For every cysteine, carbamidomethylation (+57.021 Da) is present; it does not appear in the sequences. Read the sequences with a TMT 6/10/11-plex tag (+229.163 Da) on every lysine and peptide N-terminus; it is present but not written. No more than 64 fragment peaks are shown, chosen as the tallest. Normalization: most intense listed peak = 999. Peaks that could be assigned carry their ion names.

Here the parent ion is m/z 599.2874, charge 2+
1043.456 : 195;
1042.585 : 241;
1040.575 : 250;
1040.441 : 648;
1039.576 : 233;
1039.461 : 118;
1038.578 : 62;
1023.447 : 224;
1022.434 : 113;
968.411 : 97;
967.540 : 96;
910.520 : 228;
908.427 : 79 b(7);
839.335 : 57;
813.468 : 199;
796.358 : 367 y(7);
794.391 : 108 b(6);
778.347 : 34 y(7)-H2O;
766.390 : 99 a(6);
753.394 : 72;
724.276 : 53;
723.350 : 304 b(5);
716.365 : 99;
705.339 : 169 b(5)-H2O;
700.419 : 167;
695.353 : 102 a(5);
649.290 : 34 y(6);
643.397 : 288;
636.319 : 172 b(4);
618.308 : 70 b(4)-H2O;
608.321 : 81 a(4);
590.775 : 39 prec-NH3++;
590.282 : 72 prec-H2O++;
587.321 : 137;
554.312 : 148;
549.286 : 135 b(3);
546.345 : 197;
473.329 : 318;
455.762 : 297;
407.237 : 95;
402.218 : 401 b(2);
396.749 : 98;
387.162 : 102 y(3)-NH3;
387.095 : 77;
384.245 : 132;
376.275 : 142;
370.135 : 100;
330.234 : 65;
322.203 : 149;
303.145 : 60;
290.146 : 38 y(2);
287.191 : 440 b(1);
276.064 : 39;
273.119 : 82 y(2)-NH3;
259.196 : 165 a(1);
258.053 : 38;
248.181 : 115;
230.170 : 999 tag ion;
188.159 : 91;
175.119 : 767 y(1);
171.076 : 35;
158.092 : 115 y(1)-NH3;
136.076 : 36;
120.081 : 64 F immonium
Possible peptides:
#1 GDFSSANN[+0.9840]R, firm
Modifications: deamidation on N8; Elemental formula: C46[13C]4H77N14[15N]O19; Calculated monoisotopic mass: 1196.5625 Da; Precursor error: -1.9 ppm; Intensity explained: 46%; Bond coverage: 8 of 8; Source protein: Fibrinogen alpha chain (FGA, P02671); Residues: 115-123; Organism: Homo sapiens; Measured neutral mass: 1196.560 Da; Stretches of unproven order: none

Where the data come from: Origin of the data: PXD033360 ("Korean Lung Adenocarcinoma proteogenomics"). In terms of species, the sample is from Homo sapiens. Conditions of this sample: material: lung tissue; clinical group: never-smoker lung adenocarcinoma without EGFR or ALK alteration; extract: tryptic peptides, high-pH reversed-phase fraction, global proteome; fraction: 18. Digestion was done with trypsin. Mass spectrometer: Q Exactive. Fragmentation method: HCD.